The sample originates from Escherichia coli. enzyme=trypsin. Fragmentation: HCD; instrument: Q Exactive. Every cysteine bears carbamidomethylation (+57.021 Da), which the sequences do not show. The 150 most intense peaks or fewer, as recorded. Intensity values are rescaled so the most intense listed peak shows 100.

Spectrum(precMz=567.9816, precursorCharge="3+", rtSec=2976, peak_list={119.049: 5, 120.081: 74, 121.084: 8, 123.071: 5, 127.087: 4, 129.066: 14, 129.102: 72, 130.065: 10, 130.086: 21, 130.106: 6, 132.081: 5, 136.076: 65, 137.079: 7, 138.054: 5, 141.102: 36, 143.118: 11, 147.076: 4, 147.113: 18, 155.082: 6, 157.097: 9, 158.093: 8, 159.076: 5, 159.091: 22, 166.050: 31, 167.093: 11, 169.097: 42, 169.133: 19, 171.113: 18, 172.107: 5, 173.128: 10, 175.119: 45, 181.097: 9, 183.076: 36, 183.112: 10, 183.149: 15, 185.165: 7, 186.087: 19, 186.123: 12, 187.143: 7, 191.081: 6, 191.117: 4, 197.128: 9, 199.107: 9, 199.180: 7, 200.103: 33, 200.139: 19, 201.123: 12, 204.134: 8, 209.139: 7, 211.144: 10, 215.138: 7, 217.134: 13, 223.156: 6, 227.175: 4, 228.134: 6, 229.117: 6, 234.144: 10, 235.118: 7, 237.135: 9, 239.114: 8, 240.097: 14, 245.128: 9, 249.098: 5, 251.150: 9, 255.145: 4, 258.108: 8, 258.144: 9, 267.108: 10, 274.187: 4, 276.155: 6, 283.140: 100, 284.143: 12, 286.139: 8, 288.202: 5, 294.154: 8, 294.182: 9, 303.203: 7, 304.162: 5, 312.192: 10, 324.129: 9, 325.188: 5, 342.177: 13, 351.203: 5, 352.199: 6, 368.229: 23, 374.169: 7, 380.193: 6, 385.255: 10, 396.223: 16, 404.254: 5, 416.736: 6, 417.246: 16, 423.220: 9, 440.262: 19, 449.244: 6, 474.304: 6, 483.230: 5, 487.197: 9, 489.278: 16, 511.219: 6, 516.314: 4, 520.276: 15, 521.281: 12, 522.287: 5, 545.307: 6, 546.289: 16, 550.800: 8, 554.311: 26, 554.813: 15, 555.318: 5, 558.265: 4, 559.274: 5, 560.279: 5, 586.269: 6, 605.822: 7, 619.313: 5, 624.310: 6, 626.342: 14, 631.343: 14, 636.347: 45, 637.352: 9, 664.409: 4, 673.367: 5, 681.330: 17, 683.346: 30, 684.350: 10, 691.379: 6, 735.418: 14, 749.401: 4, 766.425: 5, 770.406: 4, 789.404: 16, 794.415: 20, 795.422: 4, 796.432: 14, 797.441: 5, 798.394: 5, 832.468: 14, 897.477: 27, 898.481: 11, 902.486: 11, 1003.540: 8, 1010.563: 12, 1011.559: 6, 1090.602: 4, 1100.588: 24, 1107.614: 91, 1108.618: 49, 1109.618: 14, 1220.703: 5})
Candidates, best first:
1. AQPANLPLTIHELER 0.99
Modifications: none
Molecular formula: C75H124N22O23
Calculated mass: 1700.9210 Da
Precursor mass error: +1.2 ppm
From protein: Ureidoglycolate lyase (allA, P63486)
Taxon: Escherichia coli
Observed mass: 1700.923 Da
Fragment matches:
175.119 → y1
304.162 → y2
417.246 → y3
546.289 → y4
683.346 → y5
342.177 → y5 2+
796.432 → y6
897.477 → y7
449.244 → y7 2+
1010.563 → y8
1107.614 → y9
554.311 → y9 2+
1220.703 → y10
200.103 → b2
158.093 → y1-NH3
545.307 → y9-H2O 2+
183.076 → b2-NH3
691.379 → b13-NH3 2+
172.107 → a2
283.140 → internal PAN
294.182 → internal PLT-H2O
312.192 → internal PLT
325.188 → internal NLP
352.199 → internal TIH
380.193 → internal IHE
396.223 → internal PANL
284.143 → internal PAN 13C
554.813 → y9 2+ 13C
555.318 → y9 2+ 13C2
684.350 → y5 13C
797.441 → y6 13C
898.481 → y7 13C
1011.559 → y8 13C
1108.618 → y9 13C
1109.618 → y9 13C2